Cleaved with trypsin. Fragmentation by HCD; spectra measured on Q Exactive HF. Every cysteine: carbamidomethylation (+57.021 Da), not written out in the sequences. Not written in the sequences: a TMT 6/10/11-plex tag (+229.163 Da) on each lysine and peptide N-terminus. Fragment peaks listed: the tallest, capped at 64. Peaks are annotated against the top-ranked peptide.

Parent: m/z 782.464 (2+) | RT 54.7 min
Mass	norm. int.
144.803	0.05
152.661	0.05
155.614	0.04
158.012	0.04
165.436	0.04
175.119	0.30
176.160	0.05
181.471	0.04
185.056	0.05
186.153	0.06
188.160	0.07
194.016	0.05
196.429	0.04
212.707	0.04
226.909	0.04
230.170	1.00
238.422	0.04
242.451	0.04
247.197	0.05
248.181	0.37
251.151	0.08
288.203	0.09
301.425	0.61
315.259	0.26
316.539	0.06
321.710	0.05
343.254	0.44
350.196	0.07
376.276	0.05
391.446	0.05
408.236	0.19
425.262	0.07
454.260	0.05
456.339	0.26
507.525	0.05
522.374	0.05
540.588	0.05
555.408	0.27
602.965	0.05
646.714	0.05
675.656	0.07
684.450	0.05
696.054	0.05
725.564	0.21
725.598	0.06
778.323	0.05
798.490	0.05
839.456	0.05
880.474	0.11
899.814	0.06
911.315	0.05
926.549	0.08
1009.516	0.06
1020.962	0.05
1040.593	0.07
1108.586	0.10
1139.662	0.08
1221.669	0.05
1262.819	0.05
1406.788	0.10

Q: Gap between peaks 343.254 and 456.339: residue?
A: A residue mass of 113.084, that of leucine or isoleucine (L/I), matches the observed gap of 113.085.

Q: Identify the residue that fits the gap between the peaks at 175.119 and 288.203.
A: They sit 113.084 apart, and that matches leucine or isoleucine (L/I) (residue mass 113.084).

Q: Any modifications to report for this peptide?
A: No modifications to list.

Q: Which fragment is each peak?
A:
175.119	y1
230.170	whole tag
288.203	y2
315.259	a1
343.254	b1
408.236	y3-NH3
425.262	y3
456.339	b2
555.408	b3
684.450	b4
798.490	b5
880.474	y8
926.549	b7
1009.516	y9
1040.593	b8
1108.586	y10
1139.662	b9
1221.669	y11

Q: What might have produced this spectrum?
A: LLVENGANVHIR [0.99]

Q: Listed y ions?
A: y1, y2, y3, y8, y9, y10 and y11.

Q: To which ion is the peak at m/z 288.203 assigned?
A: m/z 288.203 is labelled y2, which refers to the last 2 residues (IR), charge 1+.

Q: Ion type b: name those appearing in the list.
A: b1, b2, b3, b4, b5, b7, b8 and b9.

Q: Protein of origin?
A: Transient receptor potential cation channel subfamily V member 2 (Trpv2, Q9WTR1), residues 177 to 188.